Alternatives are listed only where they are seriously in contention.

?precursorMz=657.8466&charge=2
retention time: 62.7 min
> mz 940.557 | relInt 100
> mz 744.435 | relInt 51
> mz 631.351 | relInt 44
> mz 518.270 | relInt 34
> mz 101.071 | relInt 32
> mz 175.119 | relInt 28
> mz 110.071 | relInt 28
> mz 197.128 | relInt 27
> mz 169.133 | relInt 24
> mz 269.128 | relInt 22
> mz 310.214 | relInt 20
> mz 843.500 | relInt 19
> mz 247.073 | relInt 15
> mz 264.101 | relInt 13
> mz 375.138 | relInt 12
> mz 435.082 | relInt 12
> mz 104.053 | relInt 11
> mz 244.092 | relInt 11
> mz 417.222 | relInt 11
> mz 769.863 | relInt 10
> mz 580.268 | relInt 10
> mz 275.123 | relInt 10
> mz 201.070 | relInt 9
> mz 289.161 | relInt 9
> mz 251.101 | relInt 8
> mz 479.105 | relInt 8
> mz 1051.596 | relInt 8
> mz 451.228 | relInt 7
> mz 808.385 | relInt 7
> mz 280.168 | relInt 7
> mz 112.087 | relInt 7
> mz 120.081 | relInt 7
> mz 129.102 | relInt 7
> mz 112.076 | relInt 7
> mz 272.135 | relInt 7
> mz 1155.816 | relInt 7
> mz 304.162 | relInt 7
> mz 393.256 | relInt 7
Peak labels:
m/z 940.557: y10
m/z 744.435: y8
m/z 631.351: y7
m/z 518.270: y6
m/z 101.071: immonium Q
m/z 175.119: y1
m/z 197.128: internal-PV
m/z 169.133: internal-PV-CO
m/z 310.214: internal-PVL
m/z 843.500: y9
m/z 247.073: b2
m/z 375.138: b3
m/z 104.053: immonium M
m/z 244.092: internal-DQ
m/z 417.222: y5
m/z 289.161: y3
m/z 1051.596: y11-NH3
m/z 112.087: immonium R-NH3
m/z 272.135: y3-NH3
Peptide matches: {"MDQPVLLTGAGGR": "very strong, 99%"}
Modified residues: none; Mass error: +1.9 ppm; Explained intensity: 71%; Cleavages seen: 9 of 12; Protein: NAD-dependent glucose-6-phosphate dehydrogenase (azf, D4GS48); Protein's organism: Haloferax volcanii; Order taken from the database: M1-D2, G9-A10

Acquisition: This one is from Haloferax volcanii. Experimental condition: material: cytoplasmic extract, nickel affinity eluate; extract: His6-tag co-affinity isolation, tryptic digest. Digestion enzyme: trypsin. Fragmentation by HCD; spectra measured on LTQ Orbitrap Velos.